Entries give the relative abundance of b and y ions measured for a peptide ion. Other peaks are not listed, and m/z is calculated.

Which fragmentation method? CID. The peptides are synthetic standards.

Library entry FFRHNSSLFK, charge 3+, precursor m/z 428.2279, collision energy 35
147.113/10 "y1"
226.126/2 "b3 2+"
294.181/23 "y2"
295.144/12 "b2"
348.190/5 "y6 2+"
351.677/29 "b5 2+"
395.193/25 "b6 2+"
407.265/12 "y3"
416.719/69 "y7 2+"
438.709/15 "b7 2+"
451.245/5 "b3"
494.297/52 "y4"
495.251/88 "b8 2+"
568.785/100 "b9 2+"
581.329/21 "y5"
588.304/22 "b4"
695.372/14 "y6"
702.347/2 "b5"
876.411/1 "b7"
989.495/5 "b8"

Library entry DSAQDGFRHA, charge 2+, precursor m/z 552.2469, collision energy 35
203.066/2 "b2"
227.114/6 "y2"
274.103/5 "b3"
294.156/2 "y5 2+"
383.215/16 "y3"
402.162/5 "b4"
415.699/14 "y7 2+"
439.194/4 "b8 2+"
451.217/41 "y8 2+"
494.733/100 "y9 2+"
507.723/56 "b9 2+"
517.189/63 "b5"
530.283/20 "y4"
574.210/2 "b6"
587.305/70 "y5"
702.332/46 "y6"
721.279/3 "b7"
830.390/13 "y7"
877.380/22 "b8"
901.427/6 "y8"

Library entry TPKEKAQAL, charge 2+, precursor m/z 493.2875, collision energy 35
199.108/6 "b2"
203.139/6 "y2"
327.203/4 "b3"
328.192/4 "b6 2+"
392.222/4 "b7 2+"
394.237/100 "y7 2+"
427.740/31 "b8 2+"
442.764/37 "y8 2+"
456.245/4 "b4"
530.330/8 "y5"
584.340/2 "b5"
655.377/2 "b6"
659.372/18 "y6"
783.436/6 "b7"
787.467/12 "y7"

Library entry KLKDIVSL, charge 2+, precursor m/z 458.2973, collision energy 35
132.102/3 "y1"
219.134/75 "y2"
242.186/6 "b2"
243.158/2 "b4 2+"
318.202/5 "y3"
349.234/8 "b6 2+"
370.281/17 "b3"
392.750/28 "b7 2+"
394.250/2 "y7 2+"
431.286/9 "y4"
485.308/11 "b4"
546.313/2 "y5"
598.392/14 "b5"
674.408/14 "y6"
697.461/100 "b6"
784.493/13 "b7"
787.492/27 "y7"

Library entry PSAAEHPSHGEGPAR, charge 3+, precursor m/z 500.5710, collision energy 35
175.119/1 "y1"
185.092/6 "b2"
200.619/5 "y4 2+"
256.129/3 "b3"
297.138/1 "b6 2+"
327.166/4 "b4"
362.180/19 "y7 2+"
389.180/5 "b8 2+"
400.230/8 "y4"
405.696/1 "y8 2+"
454.223/53 "y9 2+"
456.209/9 "b5"
457.709/10 "b9 2+"
486.220/3 "b10 2+"
522.752/20 "y10 2+"
529.273/3 "y5"
550.741/10 "b11 2+"
579.252/3 "b12 2+"
586.294/15 "y6"
587.273/15 "y11 2+"
593.268/31 "b6"
622.792/30 "y12 2+"
658.311/94 "y13 2+"
663.297/5 "b14 2+"
701.827/100 "y14 2+"
723.353/6 "y7"
777.353/3 "b8"
810.385/3 "y8"
907.438/9 "y9"

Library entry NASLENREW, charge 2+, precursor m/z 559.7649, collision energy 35
186.087/34 "b2"
205.097/29 "y1"
273.119/11 "b3"
302.646/2 "y4 2+"
334.140/4 "y2"
367.167/2 "y5 2+"
386.203/7 "b4"
393.199/1 "b7 2+"
423.709/7 "y6 2+"
457.720/22 "b8 2+"
467.225/22 "y7 2+"
490.241/14 "y3"
502.743/13 "y8 2+"
515.246/22 "b5"
604.284/53 "y4"
629.289/4 "b6"
733.326/88 "y5"
785.390/17 "b7"
846.410/63 "y6"
914.433/70 "b8"
933.442/100 "y7"

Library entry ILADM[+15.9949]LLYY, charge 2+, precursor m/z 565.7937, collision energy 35
182.081/35 "y1"
227.175/3 "b2"
298.213/2 "b3"
345.145/71 "y2"
413.239/2 "b4"
458.229/8 "y3"
673.359/10 "b6"
718.348/2 "y5"
786.443/84 "b7"
833.375/5 "y6"
904.412/4 "y7"
949.506/100 "b8"